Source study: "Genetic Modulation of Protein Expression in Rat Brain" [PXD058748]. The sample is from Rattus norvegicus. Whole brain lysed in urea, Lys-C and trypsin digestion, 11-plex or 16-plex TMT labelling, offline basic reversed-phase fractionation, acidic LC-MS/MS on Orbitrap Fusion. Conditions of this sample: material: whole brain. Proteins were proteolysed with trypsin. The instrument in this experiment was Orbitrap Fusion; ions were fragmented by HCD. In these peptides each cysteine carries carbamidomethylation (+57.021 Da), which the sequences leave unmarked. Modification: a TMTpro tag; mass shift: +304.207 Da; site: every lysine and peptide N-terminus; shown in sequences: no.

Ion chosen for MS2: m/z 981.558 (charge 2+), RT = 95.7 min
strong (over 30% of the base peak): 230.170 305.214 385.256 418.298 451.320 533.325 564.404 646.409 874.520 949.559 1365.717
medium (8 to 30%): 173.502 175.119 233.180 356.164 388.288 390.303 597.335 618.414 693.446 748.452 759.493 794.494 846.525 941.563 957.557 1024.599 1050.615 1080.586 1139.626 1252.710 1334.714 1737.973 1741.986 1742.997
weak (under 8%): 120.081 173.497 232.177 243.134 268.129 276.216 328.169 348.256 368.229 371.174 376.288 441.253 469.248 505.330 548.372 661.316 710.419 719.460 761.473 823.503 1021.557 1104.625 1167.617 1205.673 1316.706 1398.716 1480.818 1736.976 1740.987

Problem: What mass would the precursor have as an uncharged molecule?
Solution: From (m/z − 1.00728) × 2 we get 1961.101 Da.

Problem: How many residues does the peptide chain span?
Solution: 11 residues.

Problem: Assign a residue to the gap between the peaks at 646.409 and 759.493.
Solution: The two peaks differ by 113.084; this matches leucine or isoleucine (L/I), residue mass 113.084.

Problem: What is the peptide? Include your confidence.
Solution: LDILDM[Oxidation]FTEIK (0.99)

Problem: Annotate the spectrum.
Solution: 120.081 [imm(F)], 243.134 [internal EI], 305.214 [whole tag], 390.303 [a1], 418.298 [b1], 451.320 [y1], 505.330 [a2], 533.325 [b2], 564.404 [y2], 618.414 [a3], 646.409 [b3], 693.446 [y3], 759.493 [b4], 794.494 [y4], 846.525 [a5], 874.520 [b5], 941.563 [y5], 949.559 [prec-CH4SO++], 957.557 [b6-CH4SO], 1021.557 [b6], 1024.599 [y6-CH4SO], 1104.625 [b7-CH4SO], 1139.626 [y7-CH4SO], 1205.673 [b8-CH4SO], 1252.710 [y8-CH4SO], 1316.706 [y8], 1334.714 [b9-CH4SO], 1398.716 [b9], 1480.818 [y10-CH4SO]

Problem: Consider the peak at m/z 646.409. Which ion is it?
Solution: m/z: 646.409 | Ion: b3 | Description: the first 3 residues (LDI), charge 1+

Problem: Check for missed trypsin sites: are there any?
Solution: None.

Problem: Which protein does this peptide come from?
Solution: Adenylosuccinate synthetase isozyme 2 (Adss2, A6JGD7), residues 363 to 373.